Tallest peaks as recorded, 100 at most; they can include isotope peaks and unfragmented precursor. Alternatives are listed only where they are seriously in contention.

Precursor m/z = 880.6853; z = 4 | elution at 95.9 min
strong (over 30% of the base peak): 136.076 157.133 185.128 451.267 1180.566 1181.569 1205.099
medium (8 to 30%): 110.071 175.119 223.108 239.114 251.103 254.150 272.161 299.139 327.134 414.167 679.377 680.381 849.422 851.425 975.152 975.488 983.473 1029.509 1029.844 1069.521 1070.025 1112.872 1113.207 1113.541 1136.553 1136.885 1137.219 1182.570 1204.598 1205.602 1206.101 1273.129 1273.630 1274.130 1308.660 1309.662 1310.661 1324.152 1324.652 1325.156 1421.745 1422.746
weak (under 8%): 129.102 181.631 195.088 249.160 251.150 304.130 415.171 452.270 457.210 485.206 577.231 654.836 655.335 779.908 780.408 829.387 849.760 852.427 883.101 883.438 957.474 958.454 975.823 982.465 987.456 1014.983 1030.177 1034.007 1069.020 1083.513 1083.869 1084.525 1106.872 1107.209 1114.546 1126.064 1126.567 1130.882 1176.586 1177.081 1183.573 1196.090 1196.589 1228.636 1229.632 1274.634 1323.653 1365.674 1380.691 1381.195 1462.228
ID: IASYYYITHGTIATYNEHLKPTMGDIDLYR, firm, 99%
Modified residues: none; Calculated monoisotopic mass: 3518.7180 Da; Precursor error: -1.7 ppm; Bonds covered: 16 of 29; Measured neutral mass: 3518.712 Da
Ions assigned: 110.071 [immonium H]; 136.076 [immonium Y]; 157.133 [a2+]; 175.119 [y1+]; 185.128 [b2+]; 195.088 [int HG]; 223.108 [int SY-CO]; 239.114 [int TH]; 251.103 [int SY]; 251.150 [int HL]; 254.150 [b3-H2O+]; 272.161 [b3+]; 299.139 [int YY-CO]; 327.134 [int YY]; 414.167 [int SYY]; 415.171 [int SYY isotope]; 451.267 [y3+]; 452.270 [y3+ isotope]; 485.206 [int ASYY]; 577.231 [int SYYY]; 654.836 [y11++]; 655.335 [y11++ isotope]; 679.377 [y5+]; 680.381 [y5+ isotope]; 779.908 [y13++]; 780.408 [y13++ isotope]; 851.425 [y7+]; 852.427 [y7+ isotope]; 957.474 [b8-H2O+]; 982.465 [y8+]; 1069.020 [y18++]; 1069.521 [y18++ isotope]; 1070.025 [y18++ 2nd isotope]; 1083.513 [y9+]; 1084.525 [y9+ isotope]; 1180.566 [y10+]; 1181.569 [y10+ isotope]; 1182.570 [y10+ 2nd isotope]; 1183.573 [y10+ 3rd isotope]; 1196.090 [y21-NH3++]; 1196.589 [y21-NH3++ isotope]; 1204.598 [y21++]; 1273.129 [y22++]; 1273.630 [y22++ isotope]; 1274.130 [y22++ 2nd isotope]; 1274.634 [y22++ 3rd isotope]; 1308.660 [y11+]; 1309.662 [y11+ isotope]; 1310.661 [y11+ 2nd isotope]; 1323.653 [y23++]; 1365.674 [b12-H2O+]; 1421.745 [y12+]; 1422.746 [y12+ isotope]

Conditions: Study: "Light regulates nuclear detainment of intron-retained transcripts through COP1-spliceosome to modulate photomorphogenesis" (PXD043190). Sample from Arabidopsis thaliana. Recorded for this sample: genotype: DCS3 overexpression (HA tag); treatment: immunoprecipitation bait DCS3 (HA tag). Cleavage enzyme: trypsin. The fragmentation method was HCD, and the measurements were made on Orbitrap Fusion.